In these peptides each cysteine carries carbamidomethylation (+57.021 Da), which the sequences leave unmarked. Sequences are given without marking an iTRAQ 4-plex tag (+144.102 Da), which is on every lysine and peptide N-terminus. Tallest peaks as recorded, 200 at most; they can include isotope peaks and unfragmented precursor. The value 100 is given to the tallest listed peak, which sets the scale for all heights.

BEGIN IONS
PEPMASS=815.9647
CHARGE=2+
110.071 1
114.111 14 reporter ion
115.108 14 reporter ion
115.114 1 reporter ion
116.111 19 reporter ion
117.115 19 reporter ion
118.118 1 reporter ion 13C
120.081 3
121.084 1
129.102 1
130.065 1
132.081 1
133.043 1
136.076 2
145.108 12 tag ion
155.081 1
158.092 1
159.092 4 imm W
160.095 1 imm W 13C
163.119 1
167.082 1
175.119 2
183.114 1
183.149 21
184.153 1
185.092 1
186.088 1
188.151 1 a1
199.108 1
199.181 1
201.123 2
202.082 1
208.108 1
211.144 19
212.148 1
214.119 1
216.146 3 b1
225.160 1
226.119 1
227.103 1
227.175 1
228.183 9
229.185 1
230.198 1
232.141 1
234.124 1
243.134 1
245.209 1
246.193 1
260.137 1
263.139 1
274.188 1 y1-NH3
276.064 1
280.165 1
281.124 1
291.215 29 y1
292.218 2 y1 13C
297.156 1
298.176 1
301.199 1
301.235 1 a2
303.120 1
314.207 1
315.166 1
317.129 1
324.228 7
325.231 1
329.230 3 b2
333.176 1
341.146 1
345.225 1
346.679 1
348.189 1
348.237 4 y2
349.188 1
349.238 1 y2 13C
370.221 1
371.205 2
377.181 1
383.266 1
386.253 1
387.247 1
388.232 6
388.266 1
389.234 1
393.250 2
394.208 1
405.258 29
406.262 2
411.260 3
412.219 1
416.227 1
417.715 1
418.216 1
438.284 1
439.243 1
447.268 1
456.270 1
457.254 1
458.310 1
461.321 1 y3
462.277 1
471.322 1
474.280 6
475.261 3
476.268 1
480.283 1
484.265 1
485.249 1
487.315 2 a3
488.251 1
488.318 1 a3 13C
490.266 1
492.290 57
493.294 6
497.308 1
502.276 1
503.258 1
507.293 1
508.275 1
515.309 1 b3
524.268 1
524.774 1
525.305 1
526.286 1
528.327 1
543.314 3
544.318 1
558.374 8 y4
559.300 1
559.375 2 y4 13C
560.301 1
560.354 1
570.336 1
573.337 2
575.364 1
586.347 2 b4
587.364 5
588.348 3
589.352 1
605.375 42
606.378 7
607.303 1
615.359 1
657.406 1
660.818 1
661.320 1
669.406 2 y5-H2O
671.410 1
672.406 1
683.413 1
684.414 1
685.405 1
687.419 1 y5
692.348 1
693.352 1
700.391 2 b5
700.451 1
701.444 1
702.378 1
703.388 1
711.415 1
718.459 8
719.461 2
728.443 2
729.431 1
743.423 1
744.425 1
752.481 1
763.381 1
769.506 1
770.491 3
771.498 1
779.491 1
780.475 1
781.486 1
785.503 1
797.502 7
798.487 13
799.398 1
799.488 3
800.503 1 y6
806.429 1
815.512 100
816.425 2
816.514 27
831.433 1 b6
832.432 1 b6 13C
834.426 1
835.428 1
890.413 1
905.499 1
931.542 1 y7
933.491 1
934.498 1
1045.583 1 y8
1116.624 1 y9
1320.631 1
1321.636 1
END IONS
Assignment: ALWANMLEPLGK - firm, 99%
Modified residues: only the fixed ones | Formula: C70[13C]6H123N17[15N]2O18S | Theoretical neutral mass: 1629.9156 Da | Precursor error: -0.5 ppm | Matched intensity: 23% | Backbone bonds with an ion: 11 of 11 | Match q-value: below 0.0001 | Protein's organism: Mus musculus | Order not shown by the fragments: none

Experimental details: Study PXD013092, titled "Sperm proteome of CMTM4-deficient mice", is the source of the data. Sample species: Mus musculus. Conditions of this sample: material: sperm; itraq mix: Cmtm4 knockout and wild type. The proteins were cleaved with trypsin. Note that the instrument was Q Exactive.